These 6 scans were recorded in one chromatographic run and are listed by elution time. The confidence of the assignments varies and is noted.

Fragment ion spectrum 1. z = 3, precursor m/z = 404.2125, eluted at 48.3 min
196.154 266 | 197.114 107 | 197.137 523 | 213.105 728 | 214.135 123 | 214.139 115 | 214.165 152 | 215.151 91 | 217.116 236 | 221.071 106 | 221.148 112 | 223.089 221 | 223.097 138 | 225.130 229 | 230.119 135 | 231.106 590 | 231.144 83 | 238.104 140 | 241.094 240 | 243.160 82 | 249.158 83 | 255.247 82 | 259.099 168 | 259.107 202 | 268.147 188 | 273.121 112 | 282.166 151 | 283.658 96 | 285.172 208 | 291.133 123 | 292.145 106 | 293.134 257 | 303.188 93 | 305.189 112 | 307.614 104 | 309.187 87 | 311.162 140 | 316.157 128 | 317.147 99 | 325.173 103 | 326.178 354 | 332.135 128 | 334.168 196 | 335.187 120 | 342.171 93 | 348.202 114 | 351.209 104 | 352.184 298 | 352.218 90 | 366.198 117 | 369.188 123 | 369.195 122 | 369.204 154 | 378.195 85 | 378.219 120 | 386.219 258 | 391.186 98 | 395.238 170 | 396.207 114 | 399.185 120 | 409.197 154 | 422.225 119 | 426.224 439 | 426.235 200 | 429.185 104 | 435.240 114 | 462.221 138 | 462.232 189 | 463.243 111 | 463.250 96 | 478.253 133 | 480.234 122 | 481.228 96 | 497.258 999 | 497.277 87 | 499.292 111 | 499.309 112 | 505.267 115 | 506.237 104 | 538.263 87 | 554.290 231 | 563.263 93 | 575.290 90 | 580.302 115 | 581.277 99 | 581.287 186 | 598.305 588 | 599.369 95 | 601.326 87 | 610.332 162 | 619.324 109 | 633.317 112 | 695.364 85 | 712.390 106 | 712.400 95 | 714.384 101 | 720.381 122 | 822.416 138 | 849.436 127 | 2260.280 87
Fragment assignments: y3 +RHG = 369.195, y4 +G = 426.224, y5 +A = 497.258, y6 +T = 598.305, y4-NH3 = 409.197, y5-NH3 = 480.234, y6-H2O = 580.302, y6-NH3 = 581.277, y8-NH3 = 822.416
ID: EELQITAGRHG (good, 90%)
Formula: C50H83N17O18; Calculated mass: 1209.6102 Da; Precursor mass error: +4.5 ppm

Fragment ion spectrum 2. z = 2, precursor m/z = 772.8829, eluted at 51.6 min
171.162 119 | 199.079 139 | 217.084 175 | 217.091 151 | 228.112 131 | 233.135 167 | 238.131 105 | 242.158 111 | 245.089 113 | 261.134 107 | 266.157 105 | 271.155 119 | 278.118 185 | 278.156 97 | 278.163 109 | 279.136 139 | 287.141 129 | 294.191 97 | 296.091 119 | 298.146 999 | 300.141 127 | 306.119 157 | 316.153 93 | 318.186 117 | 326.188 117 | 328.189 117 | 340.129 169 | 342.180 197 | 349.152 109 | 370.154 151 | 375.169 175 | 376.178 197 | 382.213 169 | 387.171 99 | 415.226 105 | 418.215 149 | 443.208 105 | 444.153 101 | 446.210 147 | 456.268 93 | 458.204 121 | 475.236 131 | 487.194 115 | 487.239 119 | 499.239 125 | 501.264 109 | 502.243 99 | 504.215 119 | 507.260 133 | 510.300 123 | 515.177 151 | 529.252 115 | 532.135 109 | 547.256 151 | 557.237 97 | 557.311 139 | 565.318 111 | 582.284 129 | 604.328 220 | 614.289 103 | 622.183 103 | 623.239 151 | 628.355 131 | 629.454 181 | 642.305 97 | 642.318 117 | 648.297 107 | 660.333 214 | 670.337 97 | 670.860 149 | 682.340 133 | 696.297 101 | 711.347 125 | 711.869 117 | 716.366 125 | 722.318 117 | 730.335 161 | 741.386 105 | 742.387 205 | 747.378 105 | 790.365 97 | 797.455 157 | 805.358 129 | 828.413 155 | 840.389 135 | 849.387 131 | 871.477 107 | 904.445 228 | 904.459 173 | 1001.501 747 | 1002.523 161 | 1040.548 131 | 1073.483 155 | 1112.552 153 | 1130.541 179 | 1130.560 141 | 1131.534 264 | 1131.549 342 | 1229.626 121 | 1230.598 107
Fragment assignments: y3 +SVH = 342.180, y7 = 741.386, y8 +Y = 904.459, y9 +P = 1001.501, y9(2+) = 501.264, y10 +E = 1130.541, y11 +V = 1229.626, b2 +DT = 217.084, b3 +V = 316.153, b4 +V = 415.226, y10-H2O = 1112.552, b3-H2O = 298.146, b10-NH3 = 1073.483
ID: DTVVEPYNATLSVH (firm, 99%)
Formula: C68H105N17O24; Calculated mass: 1543.7518 Da; Precursor mass error: -0.4 ppm

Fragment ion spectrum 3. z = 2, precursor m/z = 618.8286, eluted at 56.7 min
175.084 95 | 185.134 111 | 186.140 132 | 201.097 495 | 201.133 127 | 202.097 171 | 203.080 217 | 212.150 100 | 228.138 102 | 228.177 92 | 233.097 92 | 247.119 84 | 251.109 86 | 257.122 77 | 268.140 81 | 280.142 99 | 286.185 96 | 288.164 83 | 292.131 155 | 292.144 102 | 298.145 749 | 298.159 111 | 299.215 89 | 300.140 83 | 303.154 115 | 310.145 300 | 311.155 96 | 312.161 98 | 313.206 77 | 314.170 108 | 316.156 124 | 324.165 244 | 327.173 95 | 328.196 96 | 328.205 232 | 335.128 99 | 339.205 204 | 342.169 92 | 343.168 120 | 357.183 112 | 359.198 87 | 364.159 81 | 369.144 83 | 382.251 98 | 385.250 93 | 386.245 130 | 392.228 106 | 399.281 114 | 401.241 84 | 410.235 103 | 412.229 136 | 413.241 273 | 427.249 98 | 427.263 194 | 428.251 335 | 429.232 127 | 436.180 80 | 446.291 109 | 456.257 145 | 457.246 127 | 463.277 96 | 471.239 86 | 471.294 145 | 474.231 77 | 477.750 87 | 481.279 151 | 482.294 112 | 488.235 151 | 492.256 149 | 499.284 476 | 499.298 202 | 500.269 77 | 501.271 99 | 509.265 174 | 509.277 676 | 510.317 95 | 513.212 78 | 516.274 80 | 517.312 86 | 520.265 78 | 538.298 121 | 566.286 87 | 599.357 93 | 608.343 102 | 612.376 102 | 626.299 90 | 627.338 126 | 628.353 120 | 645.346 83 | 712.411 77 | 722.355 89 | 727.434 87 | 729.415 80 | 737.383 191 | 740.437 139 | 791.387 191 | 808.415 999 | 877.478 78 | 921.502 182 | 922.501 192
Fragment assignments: y2 +QY = 310.145, y4 +KA = 509.277, y5 +V = 608.343, y6 +E = 737.383, y7 +A = 808.415, y8 +I = 921.502, b3 +DSI = 316.156, b4 +I = 429.232, b5 +A = 500.269, y2-H2O = 292.131, y7-NH3 = 791.387, b3-H2O = 298.145, a4 = 401.241, IAE internal = 314.170, KAQ internal = 328.196, IAEV internal = 413.241, AEVK internal = 428.251, y8 iso1 = 922.501
ID: DSIIAEVKAQY (firm, 99%)
Formula: C55H89N13O19; Calculated mass: 1235.6398 Da; Precursor mass error: +2.3 ppm

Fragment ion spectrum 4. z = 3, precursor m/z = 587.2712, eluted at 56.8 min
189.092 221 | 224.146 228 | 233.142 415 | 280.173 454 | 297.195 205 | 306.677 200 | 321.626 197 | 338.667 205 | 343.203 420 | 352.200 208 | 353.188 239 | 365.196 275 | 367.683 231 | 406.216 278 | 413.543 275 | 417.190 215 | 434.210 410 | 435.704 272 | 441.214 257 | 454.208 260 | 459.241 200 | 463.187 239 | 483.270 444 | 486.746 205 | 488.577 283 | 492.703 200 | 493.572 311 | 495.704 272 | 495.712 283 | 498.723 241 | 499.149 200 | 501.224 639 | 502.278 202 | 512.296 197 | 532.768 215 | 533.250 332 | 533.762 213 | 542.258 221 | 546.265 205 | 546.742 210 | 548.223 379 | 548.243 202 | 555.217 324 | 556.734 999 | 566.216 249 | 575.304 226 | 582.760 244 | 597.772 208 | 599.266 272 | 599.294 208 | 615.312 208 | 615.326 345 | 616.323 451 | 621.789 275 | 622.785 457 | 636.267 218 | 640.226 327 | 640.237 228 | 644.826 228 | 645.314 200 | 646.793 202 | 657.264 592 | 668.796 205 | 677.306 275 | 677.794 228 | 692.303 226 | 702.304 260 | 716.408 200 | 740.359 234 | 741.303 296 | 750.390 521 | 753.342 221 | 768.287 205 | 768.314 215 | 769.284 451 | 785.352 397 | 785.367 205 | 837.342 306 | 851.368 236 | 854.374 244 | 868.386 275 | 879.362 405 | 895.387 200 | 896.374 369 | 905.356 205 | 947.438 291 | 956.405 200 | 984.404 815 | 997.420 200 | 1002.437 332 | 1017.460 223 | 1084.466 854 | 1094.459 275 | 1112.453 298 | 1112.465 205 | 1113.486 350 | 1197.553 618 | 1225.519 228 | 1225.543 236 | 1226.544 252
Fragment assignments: b5 = 615.326, b8 +YC[+45.9877]G = 984.404, b8(2+) = 492.703, b9 +Q = 1112.465, b9(2+) = 556.734, b10 +L = 1225.543, b11(2+) +Q = 677.306, b4-H2O = 441.214, b9-H2O = 1094.459, b9-NH3(2+) = 548.223, b11-NH3(2+) = 668.796, a8 = 956.405, a9 = 1084.466, a10 = 1197.553, b10 iso1 = 1226.544
ID: DTKNRYC[+45.9877]GQLQM[+15.9949]IQ (speculative, 30%)

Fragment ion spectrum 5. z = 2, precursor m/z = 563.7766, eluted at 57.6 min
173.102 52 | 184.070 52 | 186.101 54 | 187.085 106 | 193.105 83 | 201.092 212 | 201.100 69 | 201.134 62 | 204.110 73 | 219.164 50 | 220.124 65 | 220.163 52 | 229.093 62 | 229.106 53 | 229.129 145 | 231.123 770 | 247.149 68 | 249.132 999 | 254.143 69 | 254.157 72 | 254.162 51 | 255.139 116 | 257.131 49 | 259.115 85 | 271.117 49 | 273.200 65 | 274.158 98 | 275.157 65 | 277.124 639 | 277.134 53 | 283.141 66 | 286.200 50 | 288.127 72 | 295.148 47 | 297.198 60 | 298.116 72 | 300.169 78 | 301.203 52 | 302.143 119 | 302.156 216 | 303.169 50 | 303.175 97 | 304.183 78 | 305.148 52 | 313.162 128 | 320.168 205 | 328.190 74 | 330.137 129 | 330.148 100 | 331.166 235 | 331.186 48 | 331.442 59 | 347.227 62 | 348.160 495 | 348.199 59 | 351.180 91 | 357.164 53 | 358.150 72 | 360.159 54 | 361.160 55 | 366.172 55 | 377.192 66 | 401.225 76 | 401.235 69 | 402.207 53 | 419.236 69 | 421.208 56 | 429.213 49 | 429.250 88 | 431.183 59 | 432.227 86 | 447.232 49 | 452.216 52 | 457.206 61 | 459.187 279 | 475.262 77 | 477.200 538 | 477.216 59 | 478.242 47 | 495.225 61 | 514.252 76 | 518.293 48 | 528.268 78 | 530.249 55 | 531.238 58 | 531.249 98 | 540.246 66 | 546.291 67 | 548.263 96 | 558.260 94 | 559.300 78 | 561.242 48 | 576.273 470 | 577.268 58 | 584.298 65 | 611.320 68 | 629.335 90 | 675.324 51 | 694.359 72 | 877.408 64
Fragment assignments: y3 +TAN = 305.148, y4 +F = 452.216, b2 +EF = 277.124, b3 +A = 348.160, b4 +E = 477.200, b5 +V = 576.273, b6 +V = 675.324, b2-H2O = 259.115, b3-H2O = 330.148, b4-H2O = 459.187, b5-H2O = 558.260, a3 = 320.168, EVV internal = 328.190, EVVF internal = 475.262
ID: EFAEVVFTAN (firm, 99%)
Formula: C52H75N11O17; Calculated mass: 1125.5342 Da; Precursor mass error: +3.9 ppm

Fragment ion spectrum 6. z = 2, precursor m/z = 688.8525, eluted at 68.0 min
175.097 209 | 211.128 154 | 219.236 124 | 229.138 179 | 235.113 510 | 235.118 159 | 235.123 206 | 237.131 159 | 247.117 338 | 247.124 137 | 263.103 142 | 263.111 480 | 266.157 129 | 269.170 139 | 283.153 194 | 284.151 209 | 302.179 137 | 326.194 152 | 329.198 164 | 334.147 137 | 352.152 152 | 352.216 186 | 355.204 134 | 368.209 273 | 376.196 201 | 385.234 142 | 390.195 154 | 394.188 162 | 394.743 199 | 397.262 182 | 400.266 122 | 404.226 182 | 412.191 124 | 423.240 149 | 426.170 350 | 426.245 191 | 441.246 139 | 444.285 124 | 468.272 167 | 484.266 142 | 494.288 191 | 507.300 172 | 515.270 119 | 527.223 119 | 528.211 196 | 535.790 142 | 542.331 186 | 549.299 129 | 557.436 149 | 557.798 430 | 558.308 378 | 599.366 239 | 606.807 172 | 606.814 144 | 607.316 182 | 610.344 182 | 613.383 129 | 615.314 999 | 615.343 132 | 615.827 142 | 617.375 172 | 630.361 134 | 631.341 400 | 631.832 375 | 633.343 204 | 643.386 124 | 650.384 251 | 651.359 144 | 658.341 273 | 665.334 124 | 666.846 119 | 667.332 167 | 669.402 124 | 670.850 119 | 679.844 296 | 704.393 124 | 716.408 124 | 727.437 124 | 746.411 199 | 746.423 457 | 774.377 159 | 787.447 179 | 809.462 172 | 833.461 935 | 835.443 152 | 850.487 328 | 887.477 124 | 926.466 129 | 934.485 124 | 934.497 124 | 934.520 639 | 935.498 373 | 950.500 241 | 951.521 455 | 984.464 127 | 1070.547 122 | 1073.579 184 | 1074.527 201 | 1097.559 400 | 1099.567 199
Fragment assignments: y5 = 650.384, y7 +SI = 850.487, y8 +T = 951.521, y9(2+) +Y = 557.798, y10(2+) +F = 631.341, b2 +DF = 263.103, b3 +Y = 426.170, b4 +T = 527.223, b8 = 984.464, y3-NH3 = 376.196, y5-NH3 = 633.343, y6-NH3 = 746.423, y7-NH3 = 833.461, y8-NH3 = 934.520, y9-NH3 = 1097.559, y9-NH3(2+) = 549.299, parent-H2O(2+) = 679.844, YTS internal = 352.152, FYT internal = 412.191
ID: DFYTSITRARF (firm, 99%)
Formula: C63H93N17O18; Calculated mass: 1375.6884 Da; Precursor mass error: +1.5 ppm

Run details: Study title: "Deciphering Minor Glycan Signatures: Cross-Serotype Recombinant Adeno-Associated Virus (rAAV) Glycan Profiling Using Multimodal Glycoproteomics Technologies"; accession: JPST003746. Sample conditions: organism: adeno-associated virus (recombinant vector); strain: AAV serotype 5; material: purified recombinant AAV vector preparation. Proteins were cut into peptides with Asp-N. Analysis was carried out on timsTOF fleX MALDI-2.